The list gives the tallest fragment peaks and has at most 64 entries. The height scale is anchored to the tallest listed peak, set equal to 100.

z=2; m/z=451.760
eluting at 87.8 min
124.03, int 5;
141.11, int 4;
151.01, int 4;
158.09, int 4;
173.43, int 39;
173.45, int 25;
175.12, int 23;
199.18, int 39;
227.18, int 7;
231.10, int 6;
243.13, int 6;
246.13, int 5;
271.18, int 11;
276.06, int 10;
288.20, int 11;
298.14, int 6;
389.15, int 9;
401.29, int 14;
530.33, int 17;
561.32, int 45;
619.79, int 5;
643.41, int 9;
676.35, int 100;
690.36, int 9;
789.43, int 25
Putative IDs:
#1 LIDC[+57.0215]ILR, 0.99
Modifications: carbamidomethylation on C4
Elemental formula: C39H71N11O11S
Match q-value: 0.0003
Residues the ladder does not order: none
Assigned peaks:
124.03, int 5 (unknown);
141.11, int 4 (unknown);
151.01, int 4 (unknown);
158.09, int 4 (y1-NH3);
173.43, int 39 (unknown);
173.45, int 25 (unknown);
175.12, int 23 (y1);
199.18, int 39 (a2);
227.18, int 7 (b2);
231.10, int 6 (unknown);
243.13, int 6 (unknown);
246.13, int 5 (unknown);
271.18, int 11 (y2-NH3);
276.06, int 10 (int(DC[+57.0215]));
288.20, int 11 (y2);
298.14, int 6 (unknown);
389.15, int 9 (int(IDC[+57.0215]));
401.29, int 14 (y3);
530.33, int 17 (unknown);
561.32, int 45 (y4);
619.79, int 5 (unknown);
643.41, int 9 (unknown);
676.35, int 100 (y5);
690.36, int 9 (unknown);
789.43, int 25 (y6)

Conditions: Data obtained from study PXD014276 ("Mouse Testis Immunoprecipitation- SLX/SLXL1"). The sample material stems from Mus musculus. Experimental condition: material: testis lysate; treatment: SLX/SLXL1 antibody immunoprecipitation. enzyme=trypsin. MS2 fragmentation method: HCD.